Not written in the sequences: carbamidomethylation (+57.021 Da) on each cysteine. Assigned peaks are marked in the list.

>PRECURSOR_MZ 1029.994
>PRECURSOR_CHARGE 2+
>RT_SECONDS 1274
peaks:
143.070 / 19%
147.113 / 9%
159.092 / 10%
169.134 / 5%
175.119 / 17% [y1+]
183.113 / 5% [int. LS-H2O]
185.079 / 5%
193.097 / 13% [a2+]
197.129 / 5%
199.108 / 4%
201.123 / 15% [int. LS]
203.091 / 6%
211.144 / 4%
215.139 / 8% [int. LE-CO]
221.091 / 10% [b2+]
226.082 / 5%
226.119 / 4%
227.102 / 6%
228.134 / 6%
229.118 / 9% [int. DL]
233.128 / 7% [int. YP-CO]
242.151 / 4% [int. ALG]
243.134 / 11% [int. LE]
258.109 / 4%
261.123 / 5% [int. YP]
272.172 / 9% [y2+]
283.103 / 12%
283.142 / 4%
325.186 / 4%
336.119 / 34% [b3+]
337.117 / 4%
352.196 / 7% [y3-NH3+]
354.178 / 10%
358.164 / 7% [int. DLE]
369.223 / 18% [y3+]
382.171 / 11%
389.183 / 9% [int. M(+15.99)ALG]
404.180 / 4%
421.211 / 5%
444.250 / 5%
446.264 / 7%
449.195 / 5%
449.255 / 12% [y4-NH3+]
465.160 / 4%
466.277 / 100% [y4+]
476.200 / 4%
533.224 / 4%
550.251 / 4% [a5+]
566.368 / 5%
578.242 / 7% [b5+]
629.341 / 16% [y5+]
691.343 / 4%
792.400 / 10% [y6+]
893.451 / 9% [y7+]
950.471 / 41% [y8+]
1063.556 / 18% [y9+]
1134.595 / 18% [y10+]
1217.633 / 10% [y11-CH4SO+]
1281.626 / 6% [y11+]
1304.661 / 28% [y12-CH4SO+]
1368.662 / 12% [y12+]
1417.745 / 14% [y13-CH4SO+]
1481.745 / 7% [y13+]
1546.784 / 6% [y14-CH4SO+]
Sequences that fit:
  GYDLELSM(+15.99)ALGTYYPPPR | 99%
Chemical formula: C94H139N21O29S | Theoretical neutral mass: 2057.9768 Da | Intensity explained: 73% | Backbone bonds with an ion: 15 of 17 | Protein match: Helicase MOV-10 (MOV10, Q9HCE1) | Location: 282-299 | Species: Homo sapiens | Measured neutral mass: 2057.973 Da | Residues whose order the peaks leave open: G1-Y2, L4-E5

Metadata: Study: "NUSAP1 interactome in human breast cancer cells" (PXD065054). Sample source (organism): Homo sapiens. Sample conditions: strain: MDA-MB-231; material: cell lysate; genotype: stable Flag-NUSAP1 expression; health: triple-negative breast cancer; treatment: MG132; dose: 10 µM; time: 6 h; extract: anti-Flag immunoprecipitation. Proteins were proteolysed with trypsin. Measured on Q Exactive HF (HCD).